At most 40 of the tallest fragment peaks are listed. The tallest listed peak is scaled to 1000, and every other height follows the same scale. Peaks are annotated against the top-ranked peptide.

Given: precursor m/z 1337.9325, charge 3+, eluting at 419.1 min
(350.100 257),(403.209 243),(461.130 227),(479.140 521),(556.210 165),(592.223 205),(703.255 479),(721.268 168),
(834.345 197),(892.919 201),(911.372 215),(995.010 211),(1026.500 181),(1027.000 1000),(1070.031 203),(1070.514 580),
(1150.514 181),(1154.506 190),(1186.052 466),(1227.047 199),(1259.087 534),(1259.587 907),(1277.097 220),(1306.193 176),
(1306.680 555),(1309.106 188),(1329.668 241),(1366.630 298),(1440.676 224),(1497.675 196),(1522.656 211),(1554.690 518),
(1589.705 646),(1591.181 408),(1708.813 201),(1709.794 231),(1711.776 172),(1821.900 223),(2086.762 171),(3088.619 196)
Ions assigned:
403.209 → y3
911.372 → y7
1154.506 → y9
892.919 → y15²⁺
1026.500 → y18²⁺
1070.031 → y19²⁺
1259.087 → y22²⁺
1589.705 → y28²⁺
592.223 → b5
721.268 → b6
834.345 → b7
1709.794 → y14-H2O
703.255 → b6-H2O
350.100 → internal SM[+15.9949]D
479.140 → internal ESM[+15.9949]D
1259.587 → y22²⁺ 13C
Sequence: LESM[+15.9949]DEIANDFDVFAC[+57.0215]SPGLGAFELLKDETM[+15.9949]MPMR
Reliability: uncertain
Close rivals: LESM[+15.9949]DEIANDFDVFAC[+57.0215]SPGLGAFELLKDETMM[+15.9949]PMR - uncertain
Source protein: FAD dependent oxidoreductase domain-containing protein (TRIADDRAFT_64116, B3S2T6)

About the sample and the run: Sample from Trichoplax sp. H2. Sample conditions: material: whole animals. The peptides result from digestion with trypsin. MS instrument: Q Exactive | fragmentation: HCD.